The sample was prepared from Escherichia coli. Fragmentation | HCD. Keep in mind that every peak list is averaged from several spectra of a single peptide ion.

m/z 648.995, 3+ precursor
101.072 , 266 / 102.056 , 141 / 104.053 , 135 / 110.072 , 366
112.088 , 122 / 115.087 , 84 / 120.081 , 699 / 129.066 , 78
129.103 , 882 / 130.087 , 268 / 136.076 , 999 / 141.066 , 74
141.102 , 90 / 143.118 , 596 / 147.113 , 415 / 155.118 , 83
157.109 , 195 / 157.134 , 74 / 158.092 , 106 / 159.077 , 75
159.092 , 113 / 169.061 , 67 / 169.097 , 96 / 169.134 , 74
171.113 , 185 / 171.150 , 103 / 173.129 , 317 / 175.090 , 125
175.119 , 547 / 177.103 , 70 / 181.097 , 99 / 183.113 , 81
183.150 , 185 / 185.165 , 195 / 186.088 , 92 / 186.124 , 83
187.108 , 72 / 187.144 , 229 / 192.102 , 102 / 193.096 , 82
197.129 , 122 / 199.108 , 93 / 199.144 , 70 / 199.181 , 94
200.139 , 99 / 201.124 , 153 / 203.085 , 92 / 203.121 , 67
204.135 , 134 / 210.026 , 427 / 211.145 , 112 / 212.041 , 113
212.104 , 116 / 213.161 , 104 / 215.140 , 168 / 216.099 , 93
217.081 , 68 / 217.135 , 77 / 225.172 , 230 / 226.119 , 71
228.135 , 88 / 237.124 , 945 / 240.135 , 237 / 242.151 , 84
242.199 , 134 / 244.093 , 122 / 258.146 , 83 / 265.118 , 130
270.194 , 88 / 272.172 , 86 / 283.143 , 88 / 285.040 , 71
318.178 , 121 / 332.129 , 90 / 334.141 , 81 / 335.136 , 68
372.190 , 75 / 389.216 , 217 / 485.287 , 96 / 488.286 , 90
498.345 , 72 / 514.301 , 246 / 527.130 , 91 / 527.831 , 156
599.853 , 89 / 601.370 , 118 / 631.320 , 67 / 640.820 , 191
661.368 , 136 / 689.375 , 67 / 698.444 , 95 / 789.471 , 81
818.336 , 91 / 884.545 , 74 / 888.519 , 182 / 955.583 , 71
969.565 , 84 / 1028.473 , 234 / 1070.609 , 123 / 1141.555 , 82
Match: TYSIN[+0.9840]EGNYIKFPNGVK
Estimated confidence: 0.50
Close rivals: TYSINEGN[+0.9840]YIKFPNGVK (prob. 0.40)
Taxon: Escherichia coli
What each peak is for the leading candidate: 102.056 immonium E, 120.081 immonium F, 129.103 y1-H2O, 130.087 y1-NH3, 136.076 immonium Y, 147.113 y1, 237.124 a2, 265.118 b2, 334.141 b3-H2O, 335.136 int. GNY, 514.301 y5, 661.368 y6, 789.471 y7